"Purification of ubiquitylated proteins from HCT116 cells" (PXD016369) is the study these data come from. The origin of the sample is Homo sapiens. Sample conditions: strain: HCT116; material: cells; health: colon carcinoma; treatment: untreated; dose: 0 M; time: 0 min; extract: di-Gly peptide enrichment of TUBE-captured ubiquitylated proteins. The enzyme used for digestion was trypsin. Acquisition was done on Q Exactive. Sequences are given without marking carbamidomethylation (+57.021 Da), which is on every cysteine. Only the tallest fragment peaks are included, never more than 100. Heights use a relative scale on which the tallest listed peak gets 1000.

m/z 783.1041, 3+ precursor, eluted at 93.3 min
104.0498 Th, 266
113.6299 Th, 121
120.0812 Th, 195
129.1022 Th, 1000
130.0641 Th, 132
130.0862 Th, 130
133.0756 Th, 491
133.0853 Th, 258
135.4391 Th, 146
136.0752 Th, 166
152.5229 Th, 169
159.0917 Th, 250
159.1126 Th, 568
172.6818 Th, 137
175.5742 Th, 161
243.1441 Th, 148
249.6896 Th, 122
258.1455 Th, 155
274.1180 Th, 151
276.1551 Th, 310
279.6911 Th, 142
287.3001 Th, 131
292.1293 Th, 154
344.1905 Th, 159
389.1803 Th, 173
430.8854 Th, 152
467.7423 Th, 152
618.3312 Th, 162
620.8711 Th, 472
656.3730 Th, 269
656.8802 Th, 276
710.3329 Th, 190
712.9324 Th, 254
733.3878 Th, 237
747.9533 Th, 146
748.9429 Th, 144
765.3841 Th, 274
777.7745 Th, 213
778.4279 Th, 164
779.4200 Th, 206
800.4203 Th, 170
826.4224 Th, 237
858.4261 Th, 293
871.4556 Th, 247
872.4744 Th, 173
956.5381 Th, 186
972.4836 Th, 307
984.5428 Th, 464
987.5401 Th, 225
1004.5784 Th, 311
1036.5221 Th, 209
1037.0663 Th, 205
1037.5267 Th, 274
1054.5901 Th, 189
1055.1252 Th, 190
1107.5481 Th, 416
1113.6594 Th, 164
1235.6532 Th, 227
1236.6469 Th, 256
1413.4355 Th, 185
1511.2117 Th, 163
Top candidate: ERSGVSLAALKKALAAAGYDVEK
Posterior probability: 90%
Other candidates: none
Theoretical neutral mass: 2346.2907 Da; Matched intensity: 35%; Observed mass: 2346.290 Da; Order not shown by the fragments: E1-A8, G18-V21, E22-K23
Explained peaks: 129.1022 = y1-H2O; 620.8711 = b12++; 984.5428 = b10; 1107.5481 = y11; 276.1551 = y2; 1236.6469 = y12 13C; 712.9324 = b14++; 871.4556 = b9; 1235.6532 = y12; 1036.5221 = y10; 710.3329 = y6; 800.4203 = b8; 136.0752 = immonium Y; 618.3312 = y12++; 258.1455 = y2-H2O; 292.1293 = AGY internal; 130.0862 = y1-NH3